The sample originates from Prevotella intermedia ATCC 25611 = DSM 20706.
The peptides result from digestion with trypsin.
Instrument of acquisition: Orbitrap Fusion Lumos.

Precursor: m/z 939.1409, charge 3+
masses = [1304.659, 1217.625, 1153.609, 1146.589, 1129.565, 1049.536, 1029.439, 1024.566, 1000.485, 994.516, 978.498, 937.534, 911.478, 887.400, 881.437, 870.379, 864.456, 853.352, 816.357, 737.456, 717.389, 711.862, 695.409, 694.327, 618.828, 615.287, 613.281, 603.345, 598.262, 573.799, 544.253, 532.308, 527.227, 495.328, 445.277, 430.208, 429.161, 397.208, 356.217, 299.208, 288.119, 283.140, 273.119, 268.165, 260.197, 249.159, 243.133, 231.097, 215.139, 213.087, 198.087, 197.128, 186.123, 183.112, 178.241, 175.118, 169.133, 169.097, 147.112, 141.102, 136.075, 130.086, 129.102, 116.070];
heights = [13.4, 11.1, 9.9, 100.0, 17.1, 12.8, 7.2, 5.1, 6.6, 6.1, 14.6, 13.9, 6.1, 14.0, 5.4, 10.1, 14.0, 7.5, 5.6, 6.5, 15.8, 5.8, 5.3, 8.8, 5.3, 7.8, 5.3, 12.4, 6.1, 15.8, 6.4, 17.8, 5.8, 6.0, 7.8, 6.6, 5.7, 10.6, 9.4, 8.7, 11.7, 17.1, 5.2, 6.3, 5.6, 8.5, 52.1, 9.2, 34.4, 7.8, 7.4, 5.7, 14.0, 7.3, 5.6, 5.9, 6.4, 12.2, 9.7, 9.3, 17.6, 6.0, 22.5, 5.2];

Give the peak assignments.
y(11) = 1146.59, b(2) = 243.13, a(2) = 215.14, y(1)-H2O = 129.10, y(5) = 532.31, y(11)-NH3 = 1129.57, internal-PAN = 283.14, y(11)++ = 573.80, y(7) = 717.39, y(9) = 978.50, y(8) = 864.46, internal-GK = 186.12, b(9) = 937.53, y(13) = 1304.66, y(10) = 1049.54, y(6) = 603.35, internal-AP = 169.10, internal-AES = 288.12, y(12) = 1217.63, internal-PVAE = 397.21, b(11) = 1153.61, y(1) = 147.11, b(3) = 356.22, internal-AP-CO = 141.10, internal-ET = 231.10, internal-LGK = 299.21, y(4) = 445.28, internal-PANFNA = 615.29, internal-ET-H2O = 213.09, internal-PANF = 430.21, b(7) = 737.46, internal-PV-CO = 169.13, internal-PANFN = 544.25, internal-PVA = 268.17, y(1)-NH3 = 130.09, b(14)-H2O++ = 711.86, internal-PV = 197.13, y(2) = 260.20, internal-PVAESE = 613.28, b(12)-H2O++ = 618.83, internal-NAS = 273.12, b(10) = 1024.57

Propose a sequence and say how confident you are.
IELGKPVAESETEGASAPANFNASNAIK
Posterior probability: 99%
Competing matches: none close

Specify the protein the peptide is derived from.
Acetyl-CoA carboxylase biotin carboxyl carrier protein subunit (CTM50_00540, A0A2D3N8N6), residues 50 to 77.